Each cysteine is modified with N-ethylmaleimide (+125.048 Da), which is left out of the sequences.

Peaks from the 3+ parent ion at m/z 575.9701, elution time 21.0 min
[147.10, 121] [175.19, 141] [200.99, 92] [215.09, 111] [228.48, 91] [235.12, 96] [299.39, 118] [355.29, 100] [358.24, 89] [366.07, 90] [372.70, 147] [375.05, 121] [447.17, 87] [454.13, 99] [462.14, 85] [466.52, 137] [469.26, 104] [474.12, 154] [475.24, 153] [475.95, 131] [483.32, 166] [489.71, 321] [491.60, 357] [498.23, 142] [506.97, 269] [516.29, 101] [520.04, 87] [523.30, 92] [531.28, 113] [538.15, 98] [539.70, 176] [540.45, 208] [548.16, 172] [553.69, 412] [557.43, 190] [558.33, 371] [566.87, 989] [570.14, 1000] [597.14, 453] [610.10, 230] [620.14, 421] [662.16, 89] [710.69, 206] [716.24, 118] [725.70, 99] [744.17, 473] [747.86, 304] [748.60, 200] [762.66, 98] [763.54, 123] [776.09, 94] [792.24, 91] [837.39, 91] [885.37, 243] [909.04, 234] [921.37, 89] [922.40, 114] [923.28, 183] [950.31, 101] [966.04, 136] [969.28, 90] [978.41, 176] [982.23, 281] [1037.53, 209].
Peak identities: 235.12 [b4++]; 372.70 [b6++]; 469.26 [b4+]; 489.71 [b8++]; 491.60 [y9++]; 506.97 [y5+]; 553.69 [b9++]; 570.14 [parent-H2O+++]; 597.14 [b5+]; 610.10 [b10++]; 620.14 [y6+]; 710.69 [b13++]; 744.17 [b6+]; 885.37 [y8+]; 978.41 [b8+]; 982.23 [y9+]
Sequence: RVVNQFPHQLSGGMR (99%)
PTMs: none
Chemical formula: C74H120N26O20S
Error: -0.5 ppm
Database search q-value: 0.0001

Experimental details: Protein digestion was performed with trypsin. Spectra were acquired by HCD fragmentation; the instrument was Orbitrap Fusion Lumos. Fragment tolerance: 0.5 m/z.